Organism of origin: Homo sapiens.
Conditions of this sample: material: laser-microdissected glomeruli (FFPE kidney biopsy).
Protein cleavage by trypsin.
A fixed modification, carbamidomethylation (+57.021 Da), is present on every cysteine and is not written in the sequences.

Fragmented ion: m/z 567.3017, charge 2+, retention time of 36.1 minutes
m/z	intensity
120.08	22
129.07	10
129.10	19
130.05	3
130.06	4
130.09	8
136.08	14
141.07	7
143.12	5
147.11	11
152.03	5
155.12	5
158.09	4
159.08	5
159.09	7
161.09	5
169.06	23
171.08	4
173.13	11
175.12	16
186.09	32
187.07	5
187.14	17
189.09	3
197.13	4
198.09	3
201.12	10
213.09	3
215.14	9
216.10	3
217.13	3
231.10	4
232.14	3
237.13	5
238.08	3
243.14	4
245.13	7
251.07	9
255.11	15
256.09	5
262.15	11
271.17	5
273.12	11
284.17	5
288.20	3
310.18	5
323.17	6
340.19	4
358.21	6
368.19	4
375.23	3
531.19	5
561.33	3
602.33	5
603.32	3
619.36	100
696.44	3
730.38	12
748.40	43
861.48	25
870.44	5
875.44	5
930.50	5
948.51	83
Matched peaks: 175.12 y1 +R, 262.15 y2 +S, 375.23 y3 +I, 619.36 y5 +PF, 310.18 y5²⁺, 748.40 y6 +Q[+0.9840], 861.48 y7 +I, 948.51 y8 +S, 186.09 b2 +GQ, 273.12 b3 +S, 358.21 y3-NH3, 602.33 y5-NH3, 730.38 y6-H2O, 930.50 y8-H2O, 169.06 b2-NH3, 255.11 b3-H2O, 256.09 b3-NH3, 368.19 b4-H2O, 158.09 a2, 173.13 internal SI-CO, 198.09 internal QS-H2O, 201.12 internal SI, 215.14 internal IQ[+0.9840]-CO, 216.10 internal QS, 217.13 internal PF-CO, 243.14 internal IQ[+0.9840], 245.13 internal PF, 120.08 imm. F
Possible identities:
1. GQSIQ[+0.9840]PFISR [99%]
Modified residues: deamidation on Q5 | Formula: C50H80N14O16 | Monoisotopic mass: 1132.5877 Da | Error: +1.0 ppm | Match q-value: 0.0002 | Source protein: Collagen alpha-5(IV) chain (COL4A5, P29400) | Residues: 1554-1563 | Organism: Homo sapiens | Measured neutral mass: 1132.589 Da | Order not shown by the fragments: G1-Q2, P6-F7